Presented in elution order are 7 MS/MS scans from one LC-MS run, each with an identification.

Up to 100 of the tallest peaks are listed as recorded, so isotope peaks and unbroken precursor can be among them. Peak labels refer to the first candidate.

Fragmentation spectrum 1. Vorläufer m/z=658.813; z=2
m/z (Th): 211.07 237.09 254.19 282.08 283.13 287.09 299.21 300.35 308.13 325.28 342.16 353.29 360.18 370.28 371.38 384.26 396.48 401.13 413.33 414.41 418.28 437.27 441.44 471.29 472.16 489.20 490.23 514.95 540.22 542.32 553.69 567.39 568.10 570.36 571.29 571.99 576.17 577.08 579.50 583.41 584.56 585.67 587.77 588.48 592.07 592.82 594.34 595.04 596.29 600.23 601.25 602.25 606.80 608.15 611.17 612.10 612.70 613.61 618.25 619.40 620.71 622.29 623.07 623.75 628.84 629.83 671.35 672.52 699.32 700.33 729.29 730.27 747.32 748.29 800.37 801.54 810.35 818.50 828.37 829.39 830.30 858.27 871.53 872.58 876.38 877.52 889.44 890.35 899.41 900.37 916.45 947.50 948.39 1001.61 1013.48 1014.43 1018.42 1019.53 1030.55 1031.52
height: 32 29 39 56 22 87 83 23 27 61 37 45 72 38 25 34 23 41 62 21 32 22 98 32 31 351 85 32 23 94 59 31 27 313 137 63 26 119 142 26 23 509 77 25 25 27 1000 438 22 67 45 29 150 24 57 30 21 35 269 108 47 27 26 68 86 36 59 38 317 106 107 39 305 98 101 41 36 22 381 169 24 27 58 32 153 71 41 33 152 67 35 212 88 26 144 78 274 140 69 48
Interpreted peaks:
282.08	b3-NH3
287.09	y2-NH3
299.21	b3
370.28	b4
401.13	y3-NH3
413.33	a5
418.28	y3
441.44	b5 or b9-H2O++
489.20	y4
490.23	y4 13C
542.32	a6
570.36	b6
571.29	b6 13C
600.23	y5-H2O
618.25	y5
619.40	y5 13C
699.32	b7
700.33	b7 13C
729.29	y6-H2O
747.32	y6
748.29	y6 13C
800.37	a8
810.35	b8-H2O
828.37	b8
829.39	b8 13C
876.38	y7
877.52	y7 13C
899.41	b9
900.37	b9 13C
947.50	y8
948.39	y8 13C
1013.48	b10
1014.43	b10 13C
1018.42	y9
1019.53	y9 13C
Interpretation: AARAAEEEANRE
Probability: 99%

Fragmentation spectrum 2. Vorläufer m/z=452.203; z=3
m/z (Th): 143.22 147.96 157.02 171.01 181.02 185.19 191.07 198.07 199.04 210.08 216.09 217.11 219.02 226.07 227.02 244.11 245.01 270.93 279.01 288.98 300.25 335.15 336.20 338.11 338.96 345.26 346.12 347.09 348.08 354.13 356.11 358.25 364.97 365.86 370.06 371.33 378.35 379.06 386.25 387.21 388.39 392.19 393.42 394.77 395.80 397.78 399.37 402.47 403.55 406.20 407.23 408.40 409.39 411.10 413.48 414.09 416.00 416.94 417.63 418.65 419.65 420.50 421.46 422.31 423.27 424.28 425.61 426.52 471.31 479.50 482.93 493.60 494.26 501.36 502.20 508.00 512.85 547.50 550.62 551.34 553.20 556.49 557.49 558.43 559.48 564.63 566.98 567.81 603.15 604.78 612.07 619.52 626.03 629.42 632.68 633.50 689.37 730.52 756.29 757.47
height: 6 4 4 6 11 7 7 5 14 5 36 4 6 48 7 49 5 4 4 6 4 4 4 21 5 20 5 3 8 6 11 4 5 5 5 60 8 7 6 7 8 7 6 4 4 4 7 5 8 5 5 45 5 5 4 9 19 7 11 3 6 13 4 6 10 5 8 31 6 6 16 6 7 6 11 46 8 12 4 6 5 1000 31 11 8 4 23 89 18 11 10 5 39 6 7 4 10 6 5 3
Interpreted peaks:
216.09	a2
226.07	b2-H2O
244.11	b2
338.11	y3-H2O
345.26	y6++
371.33	y10+++
508.00	y9++
556.49	y10++
Interpretation: NEPGMHPHVHAE
Probability: 90%

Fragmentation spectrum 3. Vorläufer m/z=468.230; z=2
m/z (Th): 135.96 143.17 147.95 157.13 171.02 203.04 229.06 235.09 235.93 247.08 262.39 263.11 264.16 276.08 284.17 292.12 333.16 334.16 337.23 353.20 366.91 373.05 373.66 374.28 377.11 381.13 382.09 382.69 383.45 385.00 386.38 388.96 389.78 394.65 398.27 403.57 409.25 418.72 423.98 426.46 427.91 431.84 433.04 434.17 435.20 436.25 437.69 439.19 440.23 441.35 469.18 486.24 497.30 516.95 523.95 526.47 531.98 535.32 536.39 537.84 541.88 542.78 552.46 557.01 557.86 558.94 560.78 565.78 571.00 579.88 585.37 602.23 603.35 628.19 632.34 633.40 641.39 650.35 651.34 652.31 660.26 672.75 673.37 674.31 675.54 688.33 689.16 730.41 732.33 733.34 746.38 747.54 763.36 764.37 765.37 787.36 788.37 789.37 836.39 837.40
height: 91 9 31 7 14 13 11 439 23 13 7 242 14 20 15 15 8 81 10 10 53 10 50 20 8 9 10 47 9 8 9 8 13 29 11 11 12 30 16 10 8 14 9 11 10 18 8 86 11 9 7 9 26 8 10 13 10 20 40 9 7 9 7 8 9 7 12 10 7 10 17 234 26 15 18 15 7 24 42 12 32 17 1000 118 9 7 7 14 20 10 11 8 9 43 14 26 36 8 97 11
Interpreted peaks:
135.96	immonium Y
147.95	y1
235.09	a2
263.11	b2
334.16	b3
394.65	b6++
418.72	y6++
439.19	y3
440.23	y3 13C
497.30	b4
602.23	y4
603.35	y4 13C
660.26	b5
673.37	y5
674.31	y5 13C
788.37	b6
789.37	b6 13C
836.39	y6
837.40	y6 13C
Interpretation: VYAYYKE
Probability: 99%

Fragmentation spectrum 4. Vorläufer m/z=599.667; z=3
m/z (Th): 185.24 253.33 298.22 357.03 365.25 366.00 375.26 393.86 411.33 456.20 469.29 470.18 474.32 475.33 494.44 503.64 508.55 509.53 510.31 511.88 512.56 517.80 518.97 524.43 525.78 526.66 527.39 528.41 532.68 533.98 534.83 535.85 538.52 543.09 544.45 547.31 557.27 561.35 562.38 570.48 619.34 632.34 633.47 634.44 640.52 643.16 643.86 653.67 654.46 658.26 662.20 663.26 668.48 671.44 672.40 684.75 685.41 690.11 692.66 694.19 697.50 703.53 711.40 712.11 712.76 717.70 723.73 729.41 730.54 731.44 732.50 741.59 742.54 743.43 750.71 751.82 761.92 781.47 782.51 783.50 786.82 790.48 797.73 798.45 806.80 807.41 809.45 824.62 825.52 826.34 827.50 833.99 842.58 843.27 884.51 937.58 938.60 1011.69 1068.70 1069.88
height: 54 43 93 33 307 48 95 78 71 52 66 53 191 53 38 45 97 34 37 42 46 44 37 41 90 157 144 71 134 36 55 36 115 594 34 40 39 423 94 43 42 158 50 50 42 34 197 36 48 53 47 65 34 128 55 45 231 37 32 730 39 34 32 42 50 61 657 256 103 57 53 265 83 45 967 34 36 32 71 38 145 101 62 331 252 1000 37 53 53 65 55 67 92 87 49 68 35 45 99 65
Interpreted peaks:
185.24	b2
298.22	b3
365.25	y7++
375.26	y3
411.33	b4
474.32	y4
475.33	y4 13C
508.55	y10++
525.78	b11-H2O++
527.39	b16+++
538.52	y16+++
561.35	y5
562.38	y5 13C
632.34	y6
633.47	y6 13C
640.52	b6
694.19	y14++
729.41	y7
730.54	y7 13C
741.59	y15-H2O++
750.71	y15++
782.51	b8
783.50	b8 13C
807.41	y16++
842.58	y17++
1011.69	b10
1068.70	b11
1069.88	b11 13C
Interpretation: LAILTKAANDGPASVRAE
Probability: 99%

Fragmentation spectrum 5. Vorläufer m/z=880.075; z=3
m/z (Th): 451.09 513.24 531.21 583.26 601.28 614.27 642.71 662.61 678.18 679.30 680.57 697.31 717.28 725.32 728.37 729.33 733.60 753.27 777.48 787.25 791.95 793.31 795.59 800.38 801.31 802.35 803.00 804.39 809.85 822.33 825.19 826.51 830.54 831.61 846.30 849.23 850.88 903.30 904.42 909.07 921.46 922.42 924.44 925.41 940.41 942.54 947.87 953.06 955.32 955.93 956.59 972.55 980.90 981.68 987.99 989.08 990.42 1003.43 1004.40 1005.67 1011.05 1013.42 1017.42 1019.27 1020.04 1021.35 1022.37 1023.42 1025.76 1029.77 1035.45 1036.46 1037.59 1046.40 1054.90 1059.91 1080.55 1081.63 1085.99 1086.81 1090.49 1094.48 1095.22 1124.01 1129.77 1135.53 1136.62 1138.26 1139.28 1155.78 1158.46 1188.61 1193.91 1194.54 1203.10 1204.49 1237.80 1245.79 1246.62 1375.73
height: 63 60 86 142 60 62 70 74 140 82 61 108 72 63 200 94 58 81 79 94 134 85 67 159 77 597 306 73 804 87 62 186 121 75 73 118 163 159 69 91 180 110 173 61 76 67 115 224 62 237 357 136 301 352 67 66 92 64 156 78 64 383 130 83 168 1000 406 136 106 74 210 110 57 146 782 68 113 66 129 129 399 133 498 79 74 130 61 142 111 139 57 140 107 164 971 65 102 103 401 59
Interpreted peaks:
451.09	y4
513.24	b5-H2O
531.21	b5
614.27	y5
697.31	y12++
717.28	b7-H2O
728.37	y6
729.33	y6 13C
800.38	b15-H2O++
802.35	y14++
804.39	b8-H2O
809.85	b15++
822.33	b8
909.07	y16++
921.46	b9
922.42	b9 13C
924.44	y8
925.41	y8 13C
955.93	b18++
980.90	y18++
1003.43	y9-H2O
1013.42	b19++
1021.35	y9
1022.37	y9 13C
1035.45	b10
1036.46	b10 13C
1054.90	y19++
1090.49	y20++
1094.48	b20++
1135.53	y10
1136.62	y10 13C
1138.26	b21++
1155.78	y21++
1375.73	b13
Interpretation: SQLMAFGSVNPNEKNPPVNYSESE
Probability: 99%

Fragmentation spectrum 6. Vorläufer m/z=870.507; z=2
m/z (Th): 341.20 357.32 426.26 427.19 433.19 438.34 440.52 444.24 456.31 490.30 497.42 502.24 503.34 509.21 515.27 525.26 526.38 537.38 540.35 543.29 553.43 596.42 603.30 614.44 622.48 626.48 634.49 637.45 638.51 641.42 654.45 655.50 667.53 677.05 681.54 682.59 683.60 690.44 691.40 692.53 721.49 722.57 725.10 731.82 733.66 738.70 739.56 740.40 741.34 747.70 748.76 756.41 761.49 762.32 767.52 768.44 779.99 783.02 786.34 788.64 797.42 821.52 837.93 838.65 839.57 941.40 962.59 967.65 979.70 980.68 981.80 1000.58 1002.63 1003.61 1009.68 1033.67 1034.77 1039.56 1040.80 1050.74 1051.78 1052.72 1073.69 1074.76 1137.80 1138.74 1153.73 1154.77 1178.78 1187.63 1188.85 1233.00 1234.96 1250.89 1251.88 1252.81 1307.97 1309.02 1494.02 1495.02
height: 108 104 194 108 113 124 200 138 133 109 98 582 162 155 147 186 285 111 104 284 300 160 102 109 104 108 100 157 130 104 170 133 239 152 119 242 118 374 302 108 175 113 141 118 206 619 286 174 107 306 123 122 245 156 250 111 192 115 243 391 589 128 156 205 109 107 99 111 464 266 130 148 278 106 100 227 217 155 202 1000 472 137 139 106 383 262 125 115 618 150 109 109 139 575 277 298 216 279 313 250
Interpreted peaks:
341.20	b3
433.19	y3
440.52	b4
490.30	y4
553.43	b5
603.30	y5
667.53	b6
690.44	y6
721.49	b7-NH3
738.70	b7
739.56	b7 13C
747.70	b14++
761.49	y7
762.32	y7 13C
979.70	b9
980.68	b9 13C
1002.63	y9
1003.61	y9 13C
1050.74	b10
1051.78	b10 13C
1073.69	y10
1074.76	y10 13C
1137.80	b11
1138.74	b11 13C
1187.63	y11
1250.89	b12
1251.88	b12 13C
1307.97	b13
1494.02	b14
1495.02	b14 13C
Interpretation: IVKVLNAQLASLGWVE
Probability: 99%

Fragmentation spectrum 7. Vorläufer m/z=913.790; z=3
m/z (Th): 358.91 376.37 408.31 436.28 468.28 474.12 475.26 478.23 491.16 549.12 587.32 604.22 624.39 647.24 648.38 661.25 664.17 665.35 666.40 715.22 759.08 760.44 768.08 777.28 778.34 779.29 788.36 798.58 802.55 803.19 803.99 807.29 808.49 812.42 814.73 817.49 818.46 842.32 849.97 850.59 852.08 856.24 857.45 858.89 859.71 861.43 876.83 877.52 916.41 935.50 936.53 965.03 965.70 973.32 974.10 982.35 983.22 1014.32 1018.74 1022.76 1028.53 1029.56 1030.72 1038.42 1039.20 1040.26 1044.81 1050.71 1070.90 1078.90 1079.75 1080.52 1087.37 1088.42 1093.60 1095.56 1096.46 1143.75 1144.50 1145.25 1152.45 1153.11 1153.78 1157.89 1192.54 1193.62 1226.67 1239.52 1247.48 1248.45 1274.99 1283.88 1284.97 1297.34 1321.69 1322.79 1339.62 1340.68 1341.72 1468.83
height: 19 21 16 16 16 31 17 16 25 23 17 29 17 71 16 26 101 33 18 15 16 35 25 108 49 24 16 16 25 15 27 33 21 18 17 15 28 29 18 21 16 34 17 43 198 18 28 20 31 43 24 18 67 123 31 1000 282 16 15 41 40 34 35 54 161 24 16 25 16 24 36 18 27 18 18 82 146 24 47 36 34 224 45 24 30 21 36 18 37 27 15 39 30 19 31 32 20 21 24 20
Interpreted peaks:
604.22	y5-H2O
647.24	b5-NH3
648.38	b5-NH3 13C
664.17	b5
665.35	b5 13C
777.28	b6
778.34	b6 13C
807.29	y7
808.49	y7 13C
935.50	y8
936.53	y8 13C
973.32	y18-H2O++ or y18-NH3++
982.35	y18++
1095.56	y20++
1153.11	y21++
1283.88	y23++
Interpretation: [Acetyl]-MDFNNIPLATIKSSDDKGKDFIVE
Probability: 99%

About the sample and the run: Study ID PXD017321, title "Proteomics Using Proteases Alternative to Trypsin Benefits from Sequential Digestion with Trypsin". The sample analysed here came from Schizosaccharomyces pombe OY26. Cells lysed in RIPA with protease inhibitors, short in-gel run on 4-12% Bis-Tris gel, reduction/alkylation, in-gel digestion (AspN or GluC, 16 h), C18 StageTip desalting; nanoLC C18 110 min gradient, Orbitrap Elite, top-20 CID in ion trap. Sample details: strain: oy26; material: whole cell lysate; extract: in-gel digest with GluC. The protease used was Glu-C. The spectra come from LTQ Orbitrap Elite, and fragmentation was by CID. MS2 resolution: low (0.5 m/z tolerance).